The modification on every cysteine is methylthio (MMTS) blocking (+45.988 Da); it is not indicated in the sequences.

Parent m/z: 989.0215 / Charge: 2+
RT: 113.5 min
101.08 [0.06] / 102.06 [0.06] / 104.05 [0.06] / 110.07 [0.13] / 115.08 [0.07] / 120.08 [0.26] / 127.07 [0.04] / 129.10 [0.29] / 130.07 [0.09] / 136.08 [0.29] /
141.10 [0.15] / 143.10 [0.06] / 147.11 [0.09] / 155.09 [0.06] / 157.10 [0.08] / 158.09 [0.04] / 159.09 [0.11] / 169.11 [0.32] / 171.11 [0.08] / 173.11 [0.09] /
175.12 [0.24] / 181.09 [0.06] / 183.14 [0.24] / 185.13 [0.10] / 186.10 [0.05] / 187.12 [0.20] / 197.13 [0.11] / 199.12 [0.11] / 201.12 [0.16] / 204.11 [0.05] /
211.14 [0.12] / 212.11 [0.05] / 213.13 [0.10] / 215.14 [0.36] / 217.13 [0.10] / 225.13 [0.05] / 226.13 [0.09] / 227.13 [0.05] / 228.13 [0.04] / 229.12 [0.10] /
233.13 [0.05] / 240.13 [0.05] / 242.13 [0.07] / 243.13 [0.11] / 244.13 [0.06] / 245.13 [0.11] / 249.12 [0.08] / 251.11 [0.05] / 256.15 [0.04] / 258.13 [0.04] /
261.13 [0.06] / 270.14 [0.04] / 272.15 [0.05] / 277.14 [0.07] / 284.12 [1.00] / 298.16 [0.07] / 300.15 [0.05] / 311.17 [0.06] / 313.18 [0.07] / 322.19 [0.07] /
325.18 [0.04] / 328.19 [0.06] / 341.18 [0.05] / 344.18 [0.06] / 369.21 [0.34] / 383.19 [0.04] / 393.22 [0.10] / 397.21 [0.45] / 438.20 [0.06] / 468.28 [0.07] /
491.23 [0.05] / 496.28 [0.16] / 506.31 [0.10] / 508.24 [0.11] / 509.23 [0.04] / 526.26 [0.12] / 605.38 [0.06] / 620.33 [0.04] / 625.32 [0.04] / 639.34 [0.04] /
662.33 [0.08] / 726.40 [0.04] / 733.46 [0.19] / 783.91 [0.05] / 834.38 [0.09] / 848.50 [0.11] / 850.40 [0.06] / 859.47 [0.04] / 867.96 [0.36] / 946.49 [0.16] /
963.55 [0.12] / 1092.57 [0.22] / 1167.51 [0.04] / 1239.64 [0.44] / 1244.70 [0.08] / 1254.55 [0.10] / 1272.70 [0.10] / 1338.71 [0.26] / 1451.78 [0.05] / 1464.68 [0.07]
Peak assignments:
mz,ion
102.06,a1
120.08,F immonium
158.09,y1-NH3
175.12,y1
215.14,a2
225.13,b2-H2O
243.13,b2
284.12,internal-PAD
322.19,y2
393.22,y3
397.21,internal-IPAD
496.28,internal-PADIV
506.31,y4
508.24,b5-H2O
526.26,b5
605.38,y5
620.33,y10++
639.34,b6
726.40,y12++
733.46,y6
783.91,y13++
848.50,y7
867.96,y15++
946.49,y8-NH3
1092.57,y9
1239.64,y10
1338.71,y11
1451.78,y12
What it could be:
1) EIPADIVFEDDKVLAFR, probability 0.99
Mods: none
Theoretical neutral mass: 1976.0255 Da
Error: +1.5 ppm
Bond coverage: 13 of 16
Measured neutral mass: 1976.028 Da
Residues whose order the peaks leave open: E1-I2, P3-A4, E9-D10

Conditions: The sample derives from Solanum tuberosum. Recorded for this sample: material: tuber tissue. The peptides result from digestion with trypsin. Recorded on Q Exactive.